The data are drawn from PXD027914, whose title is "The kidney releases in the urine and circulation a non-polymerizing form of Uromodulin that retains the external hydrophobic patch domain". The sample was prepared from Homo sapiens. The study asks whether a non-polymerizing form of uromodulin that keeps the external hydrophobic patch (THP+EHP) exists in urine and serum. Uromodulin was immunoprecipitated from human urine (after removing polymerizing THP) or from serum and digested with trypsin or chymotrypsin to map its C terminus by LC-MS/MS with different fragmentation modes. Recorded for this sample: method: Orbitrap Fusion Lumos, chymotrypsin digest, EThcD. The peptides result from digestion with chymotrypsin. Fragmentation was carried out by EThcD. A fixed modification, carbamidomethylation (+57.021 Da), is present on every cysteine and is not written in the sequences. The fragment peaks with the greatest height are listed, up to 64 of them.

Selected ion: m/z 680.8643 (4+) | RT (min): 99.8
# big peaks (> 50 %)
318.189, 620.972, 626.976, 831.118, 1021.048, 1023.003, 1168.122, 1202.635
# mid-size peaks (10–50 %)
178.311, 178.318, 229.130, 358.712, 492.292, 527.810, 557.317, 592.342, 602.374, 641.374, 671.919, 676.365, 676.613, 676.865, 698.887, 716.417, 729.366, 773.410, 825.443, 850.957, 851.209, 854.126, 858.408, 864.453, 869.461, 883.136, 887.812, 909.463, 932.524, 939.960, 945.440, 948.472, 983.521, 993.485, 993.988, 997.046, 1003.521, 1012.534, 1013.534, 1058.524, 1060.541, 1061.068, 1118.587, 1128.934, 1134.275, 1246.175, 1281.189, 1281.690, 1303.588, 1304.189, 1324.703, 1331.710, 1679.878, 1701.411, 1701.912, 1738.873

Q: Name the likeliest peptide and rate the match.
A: GSRKGVNLPGAQVDLPGLSEQDVRDL (prob. 99%)

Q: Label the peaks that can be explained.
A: 1168.122 (c_23^2) | 1202.635 (z_23^2) | 318.189 (c_3) | 831.118 (c_24^3) | 869.461 (c_25^3) | 997.046 (c_20^2) | 1061.068 (c_21^2) | 698.887 (c_14^2) | 492.292 (c_10^2) | 854.126 (z_24^3) | 641.374 (c_13^2) | 729.366 (z_6) | 1058.524 (z_9) | 1118.587 (c_22^2) | 773.410 (b_23^3) | 883.136 (z_25^3) | 527.810 (c_11^2) | 716.417 (c_7) | 1060.541 (z_20^2) | 1246.175 (c_24^2) | 945.440 (z_8) | 676.865 (parent-NH3^4 13C) | 676.613 (parent-NH3^4) | 932.524 (c_19^2) | 1003.521 (z_19^2) | 602.374 (c_6) | 358.712 (c_7^2) | 1738.873 (z_16) | 676.365 (parent-H2O^4) | 858.408 (z_7) | 825.443 (b_24^3)

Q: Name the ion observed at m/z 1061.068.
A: The peak at m/z 1061.068 comes from c_21^2, that is, the first 21 residues (GSRKGVNLPGAQVDLPGLSEQ), charge 2+.

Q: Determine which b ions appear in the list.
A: b23 and b24.

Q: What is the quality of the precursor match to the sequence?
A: The calculated m/z is 680.8636, so the error is +1.0 ppm.

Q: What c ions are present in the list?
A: c3, c6, c7, c10, c11, c13, c14, c19, c20, c21, c22, c23, c24 and c25.